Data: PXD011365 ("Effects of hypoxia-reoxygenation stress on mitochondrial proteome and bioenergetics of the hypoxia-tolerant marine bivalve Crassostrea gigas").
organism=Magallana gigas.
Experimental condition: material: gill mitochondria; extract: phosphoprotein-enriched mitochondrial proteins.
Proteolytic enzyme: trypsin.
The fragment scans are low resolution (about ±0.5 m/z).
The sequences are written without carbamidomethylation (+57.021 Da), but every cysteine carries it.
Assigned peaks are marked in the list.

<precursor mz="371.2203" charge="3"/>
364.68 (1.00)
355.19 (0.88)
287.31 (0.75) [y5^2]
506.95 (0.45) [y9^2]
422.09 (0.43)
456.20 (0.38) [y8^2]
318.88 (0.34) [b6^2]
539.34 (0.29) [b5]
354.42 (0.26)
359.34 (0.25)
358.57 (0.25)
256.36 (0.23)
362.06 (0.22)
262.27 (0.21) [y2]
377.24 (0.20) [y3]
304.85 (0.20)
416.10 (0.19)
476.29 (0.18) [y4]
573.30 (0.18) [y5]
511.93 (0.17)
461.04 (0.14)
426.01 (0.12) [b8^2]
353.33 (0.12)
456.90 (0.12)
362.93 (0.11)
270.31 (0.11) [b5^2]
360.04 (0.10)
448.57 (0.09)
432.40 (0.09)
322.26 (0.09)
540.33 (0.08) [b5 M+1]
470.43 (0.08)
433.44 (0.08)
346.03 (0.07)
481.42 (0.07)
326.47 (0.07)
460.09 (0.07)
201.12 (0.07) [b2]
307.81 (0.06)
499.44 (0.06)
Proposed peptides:
  VTKPIPVDSR (99%)
Formula: C49H86N14O15
Theoretical neutral mass: 1110.6397 Da
Error: -0.6 ppm
Explained intensity: 38%
Backbone bonds with an ion: 6 of 9
Neutral mass: 1110.639 Da